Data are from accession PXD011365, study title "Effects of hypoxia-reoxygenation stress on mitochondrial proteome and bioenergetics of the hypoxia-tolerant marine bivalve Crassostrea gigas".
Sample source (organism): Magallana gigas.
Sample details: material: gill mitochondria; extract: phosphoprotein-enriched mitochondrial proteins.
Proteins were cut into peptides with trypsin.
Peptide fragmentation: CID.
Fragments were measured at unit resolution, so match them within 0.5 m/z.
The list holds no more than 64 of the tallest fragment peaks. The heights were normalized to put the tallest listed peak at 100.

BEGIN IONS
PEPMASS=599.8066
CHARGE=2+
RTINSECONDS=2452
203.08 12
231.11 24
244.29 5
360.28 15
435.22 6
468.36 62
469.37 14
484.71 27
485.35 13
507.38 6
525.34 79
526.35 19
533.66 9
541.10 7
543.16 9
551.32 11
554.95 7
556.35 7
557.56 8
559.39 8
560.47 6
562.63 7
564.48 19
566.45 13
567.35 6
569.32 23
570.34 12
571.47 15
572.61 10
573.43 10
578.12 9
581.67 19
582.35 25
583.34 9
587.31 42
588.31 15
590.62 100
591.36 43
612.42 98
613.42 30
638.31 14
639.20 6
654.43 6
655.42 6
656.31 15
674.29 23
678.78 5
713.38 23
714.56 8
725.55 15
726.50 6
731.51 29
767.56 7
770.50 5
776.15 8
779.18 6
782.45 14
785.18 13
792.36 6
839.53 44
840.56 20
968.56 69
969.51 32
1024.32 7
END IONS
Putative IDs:
- TEEGGLSGPPVR, 99%
PTMs: none
Chemical formula: C50H83N15O19
Precursor error: -0.3 ppm
Intensity explained: 68%
Backbone bonds with an ion: 7 of 11
Measured neutral mass: 1197.599 Da
Residues whose order the peaks leave open: T1-E2, P9-R12
Peak annotations:
m/z 203.08: a2+
m/z 231.11: b2+
m/z 360.28: b3+
m/z 468.36: y4+
m/z 469.37: y4+ M+1
m/z 507.38: y5-H2O+
m/z 525.34: y5+
m/z 526.35: y5+ M+1
m/z 559.39: a6+
m/z 569.32: b6-H2O+
m/z 587.31: b6+
m/z 588.31: b6+ M+1
m/z 590.62: precursor-H2O++
m/z 612.42: y6+
m/z 613.42: y6+ M+1
m/z 656.31: b7-H2O+
m/z 674.29: b7+
m/z 713.38: b8-H2O+
m/z 714.56: b8-H2O+ M+1
m/z 725.55: y7+
m/z 726.50: y7+ M+1
m/z 731.51: b8+
m/z 782.45: y8+
m/z 839.53: y9+
m/z 840.56: y9+ M+1
m/z 968.56: y10+
m/z 969.51: y10+ M+1